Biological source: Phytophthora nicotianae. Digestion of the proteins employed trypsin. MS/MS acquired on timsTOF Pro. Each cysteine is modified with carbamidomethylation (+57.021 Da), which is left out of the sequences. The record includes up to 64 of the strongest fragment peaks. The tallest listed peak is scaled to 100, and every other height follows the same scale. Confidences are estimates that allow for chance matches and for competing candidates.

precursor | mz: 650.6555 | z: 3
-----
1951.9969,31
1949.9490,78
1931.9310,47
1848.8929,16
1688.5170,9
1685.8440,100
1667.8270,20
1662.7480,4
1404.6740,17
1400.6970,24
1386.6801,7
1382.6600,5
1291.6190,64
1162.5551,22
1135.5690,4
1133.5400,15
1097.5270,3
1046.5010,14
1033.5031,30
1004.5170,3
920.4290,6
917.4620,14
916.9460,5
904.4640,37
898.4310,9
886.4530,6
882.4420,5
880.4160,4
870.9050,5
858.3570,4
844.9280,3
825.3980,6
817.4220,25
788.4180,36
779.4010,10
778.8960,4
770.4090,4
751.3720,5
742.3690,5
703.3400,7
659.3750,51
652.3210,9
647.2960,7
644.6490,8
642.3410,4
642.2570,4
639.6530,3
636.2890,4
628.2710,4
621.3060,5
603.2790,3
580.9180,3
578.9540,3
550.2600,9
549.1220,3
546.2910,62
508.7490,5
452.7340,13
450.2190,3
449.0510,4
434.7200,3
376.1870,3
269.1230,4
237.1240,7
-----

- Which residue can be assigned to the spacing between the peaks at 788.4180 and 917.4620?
  Measured gap 129.0440 versus residue mass 129.0426: a match to glutamate (E).

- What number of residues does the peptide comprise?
  Its length is 16 residues.

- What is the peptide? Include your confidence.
  1. TYERPGLSEEEIEEIR (0.99)

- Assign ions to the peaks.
  1685.8440 is y14+, 1949.9490 is precursor+, 546.2910 is y4+, 659.3750 is y5+, 904.4640 is b8+, 788.4180 is y6+, 1033.5031 is b9+, 817.4220 is b7+, 1400.6970 is y12+, 1162.5551 is b10+, 1667.8270 is y14-H2O+, 1404.6740 is b12+, 1848.8929 is y15+, 1133.5400 is y9+, 917.4620 is y7+, 1046.5010 is y8+, 452.7340 is b8++, 550.2600 is b4+, 652.3210 is y11++, 644.6490 is precursor-H2O+++, 1386.6801 is b12-H2O+, 237.1240 is a2+, 886.4530 is b8-H2O+, 1382.6600 is y12-H2O+, 770.4090 is y6-H2O+, 778.8960 is y13++, 1662.7480 is b14+, 642.3410 is y5-NH3+

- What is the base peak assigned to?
  m/z 1685.8440 is labelled y14+, which refers to the last 14 residues (ERPGLSEEEIEEIR), charge 1+.

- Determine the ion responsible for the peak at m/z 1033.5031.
  That's b9+ at m/z 1033.5031, in other words the first 9 residues (TYERPGLSE), charge 1+.

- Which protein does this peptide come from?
  Calcium-dependent protein 4 (AM587_10007576, W2J830), residues 13 to 28.